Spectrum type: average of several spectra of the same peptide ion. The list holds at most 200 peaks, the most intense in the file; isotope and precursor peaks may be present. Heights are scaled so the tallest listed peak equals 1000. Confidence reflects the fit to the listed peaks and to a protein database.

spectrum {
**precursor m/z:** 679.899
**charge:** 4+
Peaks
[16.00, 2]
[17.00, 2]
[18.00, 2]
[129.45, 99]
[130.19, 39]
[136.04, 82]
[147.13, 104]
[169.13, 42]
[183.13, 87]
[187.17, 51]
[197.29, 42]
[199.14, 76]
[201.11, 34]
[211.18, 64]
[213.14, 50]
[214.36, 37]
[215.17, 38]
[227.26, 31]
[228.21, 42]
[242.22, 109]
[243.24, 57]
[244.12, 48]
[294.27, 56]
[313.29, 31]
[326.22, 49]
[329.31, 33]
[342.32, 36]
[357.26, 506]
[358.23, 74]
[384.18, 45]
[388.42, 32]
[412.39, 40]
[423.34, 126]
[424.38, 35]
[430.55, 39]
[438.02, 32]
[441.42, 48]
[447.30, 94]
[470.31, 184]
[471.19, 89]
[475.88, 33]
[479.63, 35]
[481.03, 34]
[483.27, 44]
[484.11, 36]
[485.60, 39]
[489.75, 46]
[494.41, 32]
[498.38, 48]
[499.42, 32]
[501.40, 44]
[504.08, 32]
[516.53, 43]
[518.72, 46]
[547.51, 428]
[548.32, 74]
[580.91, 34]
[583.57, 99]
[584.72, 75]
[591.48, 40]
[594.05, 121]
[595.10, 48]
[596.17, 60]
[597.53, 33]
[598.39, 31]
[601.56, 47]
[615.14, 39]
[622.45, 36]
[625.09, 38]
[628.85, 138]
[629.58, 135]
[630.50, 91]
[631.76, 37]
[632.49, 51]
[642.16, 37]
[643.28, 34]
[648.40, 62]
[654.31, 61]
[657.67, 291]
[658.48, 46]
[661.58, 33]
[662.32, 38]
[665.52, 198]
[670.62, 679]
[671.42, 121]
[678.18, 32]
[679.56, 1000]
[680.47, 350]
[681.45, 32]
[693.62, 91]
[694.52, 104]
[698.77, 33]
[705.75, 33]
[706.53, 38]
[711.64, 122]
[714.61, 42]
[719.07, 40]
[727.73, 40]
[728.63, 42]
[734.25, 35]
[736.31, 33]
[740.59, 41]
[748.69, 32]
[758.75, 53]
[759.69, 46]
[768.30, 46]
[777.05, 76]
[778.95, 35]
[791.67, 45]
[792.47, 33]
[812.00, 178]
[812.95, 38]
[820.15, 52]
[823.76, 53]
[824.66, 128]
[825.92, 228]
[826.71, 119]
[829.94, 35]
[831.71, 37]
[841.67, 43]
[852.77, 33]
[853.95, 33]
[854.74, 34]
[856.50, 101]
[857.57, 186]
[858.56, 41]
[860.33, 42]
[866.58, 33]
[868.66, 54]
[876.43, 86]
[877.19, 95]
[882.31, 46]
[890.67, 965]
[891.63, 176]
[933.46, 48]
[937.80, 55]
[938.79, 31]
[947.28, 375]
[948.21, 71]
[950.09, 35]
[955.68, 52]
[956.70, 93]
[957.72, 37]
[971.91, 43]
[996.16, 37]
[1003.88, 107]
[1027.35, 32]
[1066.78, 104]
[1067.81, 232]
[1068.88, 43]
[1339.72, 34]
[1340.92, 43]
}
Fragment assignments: y1 (147.13), y3 (357.26), y4 (470.31), y6 (711.64), y7 (824.66), y8 (937.80), y9 (1066.78), b3 (412.39), b5 (622.45), b9²⁺ (547.51), b10²⁺ (628.85), b14²⁺ (825.92), b15²⁺ (890.67), b15³⁺ (594.05), b16²⁺ (947.28), b17²⁺ (1003.88), b18²⁺ (1067.81), b22³⁺ (857.57), y2-H2O (242.22), y6-H2O (693.62), y6-NH3 (694.52), b11-H2O²⁺ (670.62), a2 (228.21), y5 or y10²⁺ (583.57), Imm-Y (136.04), y3 13C (358.23), y8 13C (938.79)
Assignment: VRRPINLEDYTPPVELLQILPLK
Certainty: 99%
Modified residues: none; Chemical formula: C126H210N32O34; Monoisotopic mass: 2715.5687 Da; Matched intensity: 40%; Bond coverage: 12 of 22

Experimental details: Derived from Zea mays. Fragmentation used: HCD. Fragment m/z values are accurate only to about 0.5.